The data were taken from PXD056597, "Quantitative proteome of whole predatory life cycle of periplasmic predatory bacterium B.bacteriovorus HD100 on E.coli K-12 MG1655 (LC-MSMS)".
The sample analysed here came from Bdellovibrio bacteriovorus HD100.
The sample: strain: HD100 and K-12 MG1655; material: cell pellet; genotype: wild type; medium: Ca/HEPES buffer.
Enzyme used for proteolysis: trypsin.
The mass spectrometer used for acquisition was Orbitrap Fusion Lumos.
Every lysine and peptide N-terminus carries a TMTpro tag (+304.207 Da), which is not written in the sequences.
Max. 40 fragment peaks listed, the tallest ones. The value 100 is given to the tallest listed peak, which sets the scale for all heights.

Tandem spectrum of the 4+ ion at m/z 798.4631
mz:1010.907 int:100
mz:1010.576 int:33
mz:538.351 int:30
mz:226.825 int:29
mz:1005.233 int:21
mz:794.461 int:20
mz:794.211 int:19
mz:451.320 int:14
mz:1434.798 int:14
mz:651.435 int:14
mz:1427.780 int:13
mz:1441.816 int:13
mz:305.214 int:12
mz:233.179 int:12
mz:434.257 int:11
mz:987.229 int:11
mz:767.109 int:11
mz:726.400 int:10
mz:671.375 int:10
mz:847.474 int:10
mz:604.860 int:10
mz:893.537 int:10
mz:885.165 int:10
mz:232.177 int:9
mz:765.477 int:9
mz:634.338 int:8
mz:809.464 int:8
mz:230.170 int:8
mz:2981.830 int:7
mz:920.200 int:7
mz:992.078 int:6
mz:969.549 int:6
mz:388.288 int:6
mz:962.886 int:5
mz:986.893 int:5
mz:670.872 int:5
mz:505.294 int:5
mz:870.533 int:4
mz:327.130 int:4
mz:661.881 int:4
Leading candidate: EAEAAKNETLKAEQNLSK [near certain]
Mods: only the fixed ones
Calculated mass: 3189.8351 Da
Cleavages seen: 11 of 17
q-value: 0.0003
Source protein: Uncharacterized protein (Bd2697, Q6MJS2)
Location: 185-202
Species: Bdellovibrio bacteriovorus
Neutral mass: 3189.823 Da
Residues the ladder does not order: A4-K6, T9-E13
Fragment annotation:
mz,ion
451.32,y1
538.35,y2
651.44,y3
765.48,y4
893.54,y5
870.53,y10^2
992.08,y12^2
434.26,b1
505.29,b2
634.34,b3
604.86,b6^2
661.88,b7^2
726.40,b8^2
809.46,b14^3
847.47,b15^3
885.17,b16^3
794.21,precursor-NH3^4
305.21,cleaved tag
794.46,precursor-NH3^4+i